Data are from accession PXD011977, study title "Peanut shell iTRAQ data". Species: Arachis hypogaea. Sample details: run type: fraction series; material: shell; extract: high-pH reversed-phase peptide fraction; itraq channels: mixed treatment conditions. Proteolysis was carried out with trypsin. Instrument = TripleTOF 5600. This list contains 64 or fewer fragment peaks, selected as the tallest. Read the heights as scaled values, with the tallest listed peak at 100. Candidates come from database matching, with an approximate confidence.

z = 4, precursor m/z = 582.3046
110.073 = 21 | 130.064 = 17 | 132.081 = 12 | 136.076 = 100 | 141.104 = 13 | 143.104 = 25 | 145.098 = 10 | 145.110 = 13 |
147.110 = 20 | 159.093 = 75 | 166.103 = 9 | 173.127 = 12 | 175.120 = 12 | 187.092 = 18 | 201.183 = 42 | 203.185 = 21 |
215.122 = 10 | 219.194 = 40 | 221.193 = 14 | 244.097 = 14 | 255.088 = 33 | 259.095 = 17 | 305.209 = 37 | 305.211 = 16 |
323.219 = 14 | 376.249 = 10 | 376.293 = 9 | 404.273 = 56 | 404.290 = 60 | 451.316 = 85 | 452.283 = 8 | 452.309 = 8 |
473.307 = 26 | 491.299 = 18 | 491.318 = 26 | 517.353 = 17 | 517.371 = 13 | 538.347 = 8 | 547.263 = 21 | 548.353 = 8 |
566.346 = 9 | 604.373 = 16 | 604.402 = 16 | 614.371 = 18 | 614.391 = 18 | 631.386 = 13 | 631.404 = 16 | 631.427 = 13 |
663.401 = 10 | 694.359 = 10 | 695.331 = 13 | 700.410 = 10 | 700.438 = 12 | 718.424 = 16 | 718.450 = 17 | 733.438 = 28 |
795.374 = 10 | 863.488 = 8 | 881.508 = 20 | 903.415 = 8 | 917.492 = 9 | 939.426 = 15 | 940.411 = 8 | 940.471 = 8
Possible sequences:
1. (itraq8)-VLNSYWVNEDSTYK(itraq8) (99%)
Calculated mass: 2325.2102 Da; Precursor error: -9.0 ppm; Share of listed intensity explained: 33%; Bond coverage: 8 of 13; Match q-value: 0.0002; Neutral mass: 2325.189 Da; Order taken from the database: W6-E9, D10-T12
Ions assigned:
ion	m/z
immonium Y	136.08
immonium W	159.09
a(1)	376.29
b(1)	404.27
y(1)	451.32
b(2)	517.37
y(2)	614.39
b(3)	631.40
b(4)-H2O	700.44
b(4)	718.45
b(5)-H2O	863.49
b(5)	881.51
y(5)	917.49